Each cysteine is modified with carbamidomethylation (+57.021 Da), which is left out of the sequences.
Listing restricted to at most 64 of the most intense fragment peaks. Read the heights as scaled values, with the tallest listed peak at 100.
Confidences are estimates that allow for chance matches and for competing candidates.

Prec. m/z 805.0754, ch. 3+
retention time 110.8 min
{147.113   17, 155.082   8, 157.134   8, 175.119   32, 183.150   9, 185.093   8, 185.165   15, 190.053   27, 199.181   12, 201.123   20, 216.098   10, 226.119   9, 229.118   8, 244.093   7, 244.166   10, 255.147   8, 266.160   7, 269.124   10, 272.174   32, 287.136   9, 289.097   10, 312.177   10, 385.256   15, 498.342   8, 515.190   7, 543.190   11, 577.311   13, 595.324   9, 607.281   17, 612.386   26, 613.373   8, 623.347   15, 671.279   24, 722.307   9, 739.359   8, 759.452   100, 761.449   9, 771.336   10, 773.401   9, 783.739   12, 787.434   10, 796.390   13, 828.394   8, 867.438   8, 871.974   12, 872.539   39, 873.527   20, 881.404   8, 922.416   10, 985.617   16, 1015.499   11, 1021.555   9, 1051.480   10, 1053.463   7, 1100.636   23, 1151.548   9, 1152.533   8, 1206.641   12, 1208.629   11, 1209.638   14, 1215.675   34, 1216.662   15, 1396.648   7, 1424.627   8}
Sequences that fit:
1) [Acetyl]-M[Oxidation]ESHKPSTNKDDLIFNIIPR, very strong
Formula: C105H169N29O34S | Calculated monoisotopic mass: 2412.2107 Da | Explained intensity: 54% | Measured neutral mass: 2412.204 Da | Stretches of unproven order: E2-H4, P6-K10
Labelled peaks:
y1: 175.12
int(PS): 185.09
b1: 190.05
int(DL-CO): 201.12
int(TN): 216.10
int(DL): 229.12
y2-NH3: 255.15
int(HK): 266.16
y2: 272.17
y3: 385.26
y4: 498.34
a4: 515.19
b4: 543.19
b5-CH4SO: 607.28
y5: 612.39
b5: 671.28
y6: 759.45
b13++: 771.34
y15++: 871.97
y7: 872.54
y8: 985.62
y9: 1100.64
y10: 1215.68

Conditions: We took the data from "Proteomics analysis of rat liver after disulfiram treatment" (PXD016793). Sample organism: Rattus norvegicus. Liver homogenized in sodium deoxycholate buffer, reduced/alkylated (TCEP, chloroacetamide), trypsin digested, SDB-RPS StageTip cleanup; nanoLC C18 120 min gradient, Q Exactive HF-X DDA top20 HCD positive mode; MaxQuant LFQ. The sample: strain: Sprague-Dawley; material: liver; treatment: disulfiram; dose: 100 mg/kg body weight; medium: standard diet; time: 12 weeks. The protease here was trypsin. The data were collected using HCD fragmentation.